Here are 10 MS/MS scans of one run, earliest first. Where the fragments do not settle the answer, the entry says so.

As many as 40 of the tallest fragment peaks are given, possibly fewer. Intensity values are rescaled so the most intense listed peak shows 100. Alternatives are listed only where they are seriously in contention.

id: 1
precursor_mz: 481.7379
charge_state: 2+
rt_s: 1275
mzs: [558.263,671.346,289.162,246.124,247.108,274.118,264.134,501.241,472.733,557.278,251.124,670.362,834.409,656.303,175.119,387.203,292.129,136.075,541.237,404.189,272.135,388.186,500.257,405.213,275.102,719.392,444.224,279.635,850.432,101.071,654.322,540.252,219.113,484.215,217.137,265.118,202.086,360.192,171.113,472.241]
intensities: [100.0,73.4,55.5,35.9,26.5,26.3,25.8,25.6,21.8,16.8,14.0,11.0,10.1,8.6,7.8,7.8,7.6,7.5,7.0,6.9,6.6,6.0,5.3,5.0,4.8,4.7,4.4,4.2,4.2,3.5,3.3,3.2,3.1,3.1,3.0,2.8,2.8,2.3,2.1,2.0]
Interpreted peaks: 101.071 a1, 136.075 imm Y, 171.113 int. LG, 175.119 y1, 251.124 y4²⁺, 264.134 a2, 272.135 y2-NH3, 274.118 b2-H2O, 275.102 b2-NH3, 279.635 y5²⁺, 289.162 y2, 292.129 b2, 387.203 b3-H2O, 388.186 b3-NH3, 404.189 y3, 405.213 b3, 444.224 b4-H2O, 472.733 parent-H2O²⁺, 484.215 y4-NH3, 501.241 y4, 541.237 y5-NH3, 558.263 y5, 654.322 y6-NH3, 656.303 b6-H2O, 671.346 y6, 834.409 y7
Peptide candidates:
1) QYLGPN(deam)NR: 99%

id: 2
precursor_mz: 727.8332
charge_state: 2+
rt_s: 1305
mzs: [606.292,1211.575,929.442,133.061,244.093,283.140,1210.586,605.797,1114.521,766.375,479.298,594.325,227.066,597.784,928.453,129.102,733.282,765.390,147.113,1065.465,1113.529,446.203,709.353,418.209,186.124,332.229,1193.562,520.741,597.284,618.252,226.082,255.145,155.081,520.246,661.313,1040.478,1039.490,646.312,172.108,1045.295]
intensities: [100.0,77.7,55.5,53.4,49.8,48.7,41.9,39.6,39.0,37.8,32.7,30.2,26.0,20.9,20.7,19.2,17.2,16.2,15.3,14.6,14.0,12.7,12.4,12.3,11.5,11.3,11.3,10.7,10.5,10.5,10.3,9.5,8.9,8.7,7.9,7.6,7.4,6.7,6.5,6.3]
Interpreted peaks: 129.102 y1-H2O, 147.113 y1, 155.081 int. PG, 186.124 int. GK, 226.082 b2-H2O, 227.066 b2-NH3, 244.093 b2, 283.140 int. QPG, 332.229 y3, 446.203 int. PGQY, 479.298 y4, 520.246 y9-H2O²⁺, 520.741 y9-NH3²⁺, 594.325 y5, 597.284 y11-H2O²⁺, 606.292 y11²⁺, 618.252 int. PGQYGN(deam), 661.313 y12-H2O²⁺, 709.353 y6, 766.375 y7, 929.442 y8, 1039.490 y9-H2O, 1040.478 y9-NH3, 1114.521 y10, 1193.562 y11-H2O, 1211.575 y11
Peptide candidates:
1) DQPGQYGN(deam)DFGKK: 99%

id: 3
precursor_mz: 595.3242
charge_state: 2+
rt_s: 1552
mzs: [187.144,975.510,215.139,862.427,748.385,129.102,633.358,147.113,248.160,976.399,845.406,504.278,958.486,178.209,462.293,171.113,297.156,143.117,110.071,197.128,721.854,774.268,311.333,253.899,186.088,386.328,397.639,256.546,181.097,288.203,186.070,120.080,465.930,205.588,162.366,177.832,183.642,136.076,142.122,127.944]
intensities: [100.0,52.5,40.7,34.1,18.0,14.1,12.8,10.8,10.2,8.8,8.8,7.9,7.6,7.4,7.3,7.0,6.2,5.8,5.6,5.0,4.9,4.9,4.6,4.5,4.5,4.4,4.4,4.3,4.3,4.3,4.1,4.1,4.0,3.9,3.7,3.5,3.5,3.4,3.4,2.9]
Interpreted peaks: 129.102 y1-H2O, 147.113 y1, 187.144 a2, 197.128 b2-H2O, 215.139 b2, 248.160 y2, 462.293 y4, 633.358 y6, 748.385 y7, 845.406 y8-NH3, 862.427 y8, 958.486 y9-NH3, 975.510 y9
Peptide candidates:
1) TILNN(deam)GNTITK: 99%

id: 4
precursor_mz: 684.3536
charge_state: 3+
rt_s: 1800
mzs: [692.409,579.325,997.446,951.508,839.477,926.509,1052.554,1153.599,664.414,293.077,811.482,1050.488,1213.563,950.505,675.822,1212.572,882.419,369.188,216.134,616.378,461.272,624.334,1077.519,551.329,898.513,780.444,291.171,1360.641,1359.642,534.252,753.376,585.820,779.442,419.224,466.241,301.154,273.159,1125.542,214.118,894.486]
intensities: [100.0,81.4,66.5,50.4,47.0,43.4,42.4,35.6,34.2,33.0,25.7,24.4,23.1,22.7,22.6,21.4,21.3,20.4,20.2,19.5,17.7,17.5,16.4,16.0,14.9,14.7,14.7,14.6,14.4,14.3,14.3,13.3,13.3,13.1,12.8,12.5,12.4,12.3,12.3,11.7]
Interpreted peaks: 214.118 int. NV, 216.134 int. SK, 369.188 b3, 461.272 y4, 466.241 b4, 551.329 a5, 579.325 b5, 624.334 y5, 664.414 a6, 692.409 b6, 753.376 y6, 811.482 a7, 839.477 b7, 882.419 y7, 898.513 a8, 926.509 b8, 997.446 y8, 1125.542 y9, 1212.572 y10, 1359.642 y11, 1360.641 y11 isotope
Peptide candidates:
1) (+26)-RGEPIIFSKDEEYTNVK: 85%

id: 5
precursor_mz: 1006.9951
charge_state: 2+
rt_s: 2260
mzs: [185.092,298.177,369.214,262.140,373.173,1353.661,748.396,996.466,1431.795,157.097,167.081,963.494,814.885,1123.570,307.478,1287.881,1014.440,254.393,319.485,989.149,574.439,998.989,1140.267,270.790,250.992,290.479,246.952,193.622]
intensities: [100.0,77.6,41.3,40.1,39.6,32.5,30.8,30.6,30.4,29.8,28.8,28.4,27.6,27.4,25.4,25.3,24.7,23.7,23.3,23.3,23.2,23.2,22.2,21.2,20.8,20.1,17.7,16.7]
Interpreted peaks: 157.097 a2, 167.081 b2-H2O, 185.092 b2, 262.140 y2, 298.177 b3, 369.214 b4, 373.173 y3-NH3, 1123.570 y9, 1353.661 y11
Peptide candidates:
1) (ac)-AALAQYTEKYEEALQDK: 40%

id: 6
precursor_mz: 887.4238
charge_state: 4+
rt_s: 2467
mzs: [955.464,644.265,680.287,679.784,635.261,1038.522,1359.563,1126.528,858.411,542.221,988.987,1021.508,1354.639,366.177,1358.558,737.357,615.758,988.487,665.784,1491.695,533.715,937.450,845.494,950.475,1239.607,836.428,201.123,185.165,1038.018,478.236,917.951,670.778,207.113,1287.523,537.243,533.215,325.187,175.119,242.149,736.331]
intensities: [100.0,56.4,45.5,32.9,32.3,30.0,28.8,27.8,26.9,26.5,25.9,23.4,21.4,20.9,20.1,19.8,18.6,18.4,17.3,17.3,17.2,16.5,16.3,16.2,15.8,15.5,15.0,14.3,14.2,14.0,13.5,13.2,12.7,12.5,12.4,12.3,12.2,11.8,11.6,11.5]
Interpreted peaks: 201.123 a2, 242.149 int. GAI, 366.177 b3, 478.236 y9²⁺, 533.215 b9-H2O²⁺, 533.715 b9-H2O²⁺ isotope, 542.221 b9²⁺, 615.758 b10²⁺, 635.261 b11-H2O²⁺, 644.265 b11²⁺, 670.778 b12-H2O²⁺, 679.784 b12²⁺, 680.287 b12²⁺ isotope, 736.331 b13²⁺, 858.411 y8, 937.450 y9-H2O, 955.464 y9, 988.487 y20²⁺, 988.987 y20²⁺ isotope, 1038.018 y21²⁺, 1038.522 y21²⁺ isotope, 1126.528 y11, 1239.607 y12, 1287.523 b11, 1354.639 y13, 1358.558 b12, 1359.563 b12 isotope, 1491.695 y14
Peptide candidates:
1) EVHGYHMNDFGAIVAAASLAHDIGNPPFGHSGEK picked at isotope +1: 90%

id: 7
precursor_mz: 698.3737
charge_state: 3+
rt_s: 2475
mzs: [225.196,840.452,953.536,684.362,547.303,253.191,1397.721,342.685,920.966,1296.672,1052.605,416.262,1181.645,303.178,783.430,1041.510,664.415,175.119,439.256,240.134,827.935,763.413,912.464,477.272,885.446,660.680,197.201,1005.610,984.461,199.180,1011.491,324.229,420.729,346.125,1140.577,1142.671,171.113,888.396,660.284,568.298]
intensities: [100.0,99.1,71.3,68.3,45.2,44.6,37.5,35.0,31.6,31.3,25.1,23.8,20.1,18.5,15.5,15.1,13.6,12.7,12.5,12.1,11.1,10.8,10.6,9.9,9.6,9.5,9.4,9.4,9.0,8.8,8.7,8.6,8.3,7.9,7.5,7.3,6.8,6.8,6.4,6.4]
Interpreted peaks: 171.113 int. LG, 175.119 y1, 225.196 a2, 253.191 b2, 303.178 y3, 324.229 b3, 342.685 y6²⁺, 346.125 int. TDE, 416.262 y4, 420.729 y8²⁺, 439.256 b4, 477.272 y9²⁺, 547.303 y5, 568.298 b5, 684.362 y6, 763.413 y14²⁺, 783.430 y7, 827.935 y15²⁺, 840.452 y8, 885.446 y16²⁺, 912.464 b8, 920.966 y17²⁺, 953.536 y9, 1041.510 b9, 1052.605 y10, 1140.577 b10, 1181.645 y11, 1296.672 y12, 1397.721 y13
Peptide candidates:
1) (+26)-ILADEKTDEVLGVHMIGAR: 90%

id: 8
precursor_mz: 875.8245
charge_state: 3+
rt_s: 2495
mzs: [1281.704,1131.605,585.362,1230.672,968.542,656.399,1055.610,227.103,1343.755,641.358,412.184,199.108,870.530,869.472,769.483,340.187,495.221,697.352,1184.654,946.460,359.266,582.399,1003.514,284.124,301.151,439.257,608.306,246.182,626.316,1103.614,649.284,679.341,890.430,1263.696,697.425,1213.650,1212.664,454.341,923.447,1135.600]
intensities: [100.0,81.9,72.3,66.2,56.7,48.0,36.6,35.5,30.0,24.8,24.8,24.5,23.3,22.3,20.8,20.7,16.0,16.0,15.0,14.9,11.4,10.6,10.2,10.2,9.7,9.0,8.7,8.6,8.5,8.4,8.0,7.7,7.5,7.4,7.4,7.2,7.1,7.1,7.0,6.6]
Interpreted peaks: 199.108 int. PE-CO, 227.103 int. PE, 246.182 y2, 284.124 int. PEG, 340.187 int. IPE, 359.266 y3, 412.184 int. PEGQ, 439.257 int. VIPE, 454.341 b4, 582.399 b5, 585.362 y5, 626.316 int. PEGQTI, 641.358 y12²⁺, 656.399 y6, 697.425 b6, 769.483 y7, 869.472 b8, 870.530 y8, 968.542 b9, 1055.610 y10, 1103.614 a10, 1131.605 b10, 1184.654 y11, 1212.664 b11-H2O, 1213.650 b11-NH3, 1230.672 b11, 1263.696 y12-H2O, 1281.704 y12, 1343.755 b12
Peptide candidates:
1) KVLLQN(deam)GDVYVIPEGQTIAPELVK picked at isotope +1: 90%

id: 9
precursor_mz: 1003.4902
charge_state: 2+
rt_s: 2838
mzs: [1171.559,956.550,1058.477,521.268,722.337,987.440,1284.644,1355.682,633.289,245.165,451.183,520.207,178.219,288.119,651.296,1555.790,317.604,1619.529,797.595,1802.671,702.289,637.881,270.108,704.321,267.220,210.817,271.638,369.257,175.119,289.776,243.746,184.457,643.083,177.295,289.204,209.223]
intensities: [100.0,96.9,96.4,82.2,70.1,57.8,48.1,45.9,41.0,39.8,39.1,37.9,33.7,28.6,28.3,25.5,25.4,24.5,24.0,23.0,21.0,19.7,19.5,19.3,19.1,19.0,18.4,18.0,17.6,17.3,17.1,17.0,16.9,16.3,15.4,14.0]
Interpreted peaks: 175.119 y1, 270.108 b3-H2O, 288.119 b3, 451.183 b4, 520.207 b5-H2O, 521.268 y5, 633.289 b6-H2O, 651.296 b6, 704.321 b7-H2O, 722.337 b7, 987.440 y9, 1058.477 y10, 1171.559 y11, 1284.644 y12, 1355.682 y13, 1555.790 y15
Peptide candidates:
1) (ac)-TGSYSLAILATYSDGSTTR: 85%

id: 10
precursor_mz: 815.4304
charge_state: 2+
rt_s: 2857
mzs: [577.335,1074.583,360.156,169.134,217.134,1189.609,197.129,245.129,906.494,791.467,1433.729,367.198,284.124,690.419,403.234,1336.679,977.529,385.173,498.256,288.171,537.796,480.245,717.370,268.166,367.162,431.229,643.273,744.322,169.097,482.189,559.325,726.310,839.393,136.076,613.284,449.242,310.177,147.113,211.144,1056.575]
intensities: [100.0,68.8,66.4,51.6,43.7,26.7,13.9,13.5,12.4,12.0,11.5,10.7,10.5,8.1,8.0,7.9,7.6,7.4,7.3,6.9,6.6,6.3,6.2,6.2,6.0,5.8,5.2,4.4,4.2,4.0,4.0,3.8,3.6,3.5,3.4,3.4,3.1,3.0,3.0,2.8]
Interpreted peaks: 136.076 imm Y, 147.113 y1, 169.097 int. PA, 169.134 a2, 197.129 b2, 211.144 int. IP, 217.134 int. PF-CO, 245.129 int. PF, 268.166 int. PLG, 284.124 int. DPA, 310.177 y2, 360.156 int. PFD, 367.198 y3, 385.173 int. PADT, 431.229 int. PLGY, 498.256 int. PADTI, 537.796 y10²⁺, 577.335 y5, 643.273 int. PFDPAD, 690.419 y6, 717.370 y13²⁺, 791.467 y7, 839.393 b8, 906.494 y8, 977.529 y9, 1056.575 y10-H2O, 1074.583 y10, 1189.609 y11, 1336.679 y12, 1433.729 y13
Peptide candidates:
1) (+26)-AVPFDPADTIPLGYK: 80%

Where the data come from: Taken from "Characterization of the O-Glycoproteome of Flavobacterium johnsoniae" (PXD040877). Sample from Flavobacterium johnsoniae UW101. The sample: strain: UW101; extract: SDS-PAGE gel bands, trypsin digest. The sample was digested using trypsin. Analysis was carried out on Orbitrap Fusion Lumos.